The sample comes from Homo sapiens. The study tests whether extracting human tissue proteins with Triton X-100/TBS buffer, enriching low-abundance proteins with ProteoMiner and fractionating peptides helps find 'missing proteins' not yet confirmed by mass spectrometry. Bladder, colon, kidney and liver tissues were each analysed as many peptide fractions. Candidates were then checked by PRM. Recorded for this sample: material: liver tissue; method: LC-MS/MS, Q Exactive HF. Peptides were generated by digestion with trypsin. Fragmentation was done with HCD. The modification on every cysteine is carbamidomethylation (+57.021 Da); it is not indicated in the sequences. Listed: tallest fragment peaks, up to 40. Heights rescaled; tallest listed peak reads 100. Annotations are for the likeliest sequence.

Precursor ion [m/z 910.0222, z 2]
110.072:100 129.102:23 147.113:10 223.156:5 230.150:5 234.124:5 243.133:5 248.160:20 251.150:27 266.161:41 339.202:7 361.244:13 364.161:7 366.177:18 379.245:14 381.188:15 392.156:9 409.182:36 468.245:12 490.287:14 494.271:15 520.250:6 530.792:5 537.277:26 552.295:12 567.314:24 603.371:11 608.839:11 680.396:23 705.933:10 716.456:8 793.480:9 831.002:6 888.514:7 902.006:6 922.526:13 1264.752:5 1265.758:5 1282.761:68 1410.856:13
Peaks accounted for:
* 147.113 = y1 +K
* 248.160 = y2 +T
* 361.244 = y3 +L
* 490.287 = y4 +E
* 603.371 = y5 +I
* 716.456 = y6 +I
* 1282.761 = y11
* 1410.856 = y12 +K
* 705.933 = y12 2+
* 831.002 = y14 2+ +LH
* 409.182 = b3 +[Carbamyl]-DLH
* 537.277 = b4 +K
* 552.295 = b9 2+
* 608.839 = b10 2+ +I
* 129.102 = y1-H2O
* 230.150 = y2-H2O
* 1264.752 = y11-H2O
* 520.250 = b4-NH3
* 381.188 = a3
* 223.156 = int. LH-CO
* 243.133 = int. IE
* 251.150 = int. LH
* 266.161 = int. HK
* 339.202 = int. PIQ
* 379.245 = int. LHK
* 468.245 = int. PIQE
* 567.314 = int. PIQEV
* 680.396 = int. PIQEVI
* 110.072 = imm(H)
* 1265.758 = y11-H2O iso1
First choice: [Carbamyl]-DLHKPIQEVIIELTK
Probability: 99%
Close rivals: nothing close
Error: +2.6 ppm
Cleavages seen: 9 of 14
Protein match: All-trans-retinol dehydrogenase [NAD(+)] ADH4 (ADH4, P08319)
Species: Homo sapiens
Order taken from the database: L2-H3, P5-V9